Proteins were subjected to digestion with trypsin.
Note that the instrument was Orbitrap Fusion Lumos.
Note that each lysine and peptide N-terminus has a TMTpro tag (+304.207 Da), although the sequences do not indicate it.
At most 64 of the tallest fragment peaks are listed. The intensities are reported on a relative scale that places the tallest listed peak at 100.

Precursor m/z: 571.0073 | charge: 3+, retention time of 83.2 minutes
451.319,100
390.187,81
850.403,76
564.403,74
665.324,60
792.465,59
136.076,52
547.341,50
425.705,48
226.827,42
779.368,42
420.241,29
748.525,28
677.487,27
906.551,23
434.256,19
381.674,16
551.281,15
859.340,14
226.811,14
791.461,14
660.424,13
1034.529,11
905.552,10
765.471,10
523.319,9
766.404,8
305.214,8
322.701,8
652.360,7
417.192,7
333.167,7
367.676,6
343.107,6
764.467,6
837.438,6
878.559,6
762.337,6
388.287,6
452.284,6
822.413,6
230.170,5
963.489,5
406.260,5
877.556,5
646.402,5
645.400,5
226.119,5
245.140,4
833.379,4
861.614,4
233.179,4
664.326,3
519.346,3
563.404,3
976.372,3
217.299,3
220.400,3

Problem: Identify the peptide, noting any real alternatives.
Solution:
1) DMNNALALLK	0.99

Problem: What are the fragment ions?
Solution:
whole tag 305.214
b1 420.241
y1 451.319
b2 551.281
y2 564.403
b3 665.324
y3 677.487
y4 748.525
b4-NH3 762.337
b4 779.368
a5 822.413
b5-NH3 833.379
b5 850.403
y5 861.614
b6 963.489
b7 1034.529

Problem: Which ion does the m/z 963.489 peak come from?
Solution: m/z 963.489: b6, the first 6 residues (DMNNAL), charge 1+.

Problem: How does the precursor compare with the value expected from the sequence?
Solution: The theoretical value, m/z 571.0071, yields a relative error of +0.3 ppm.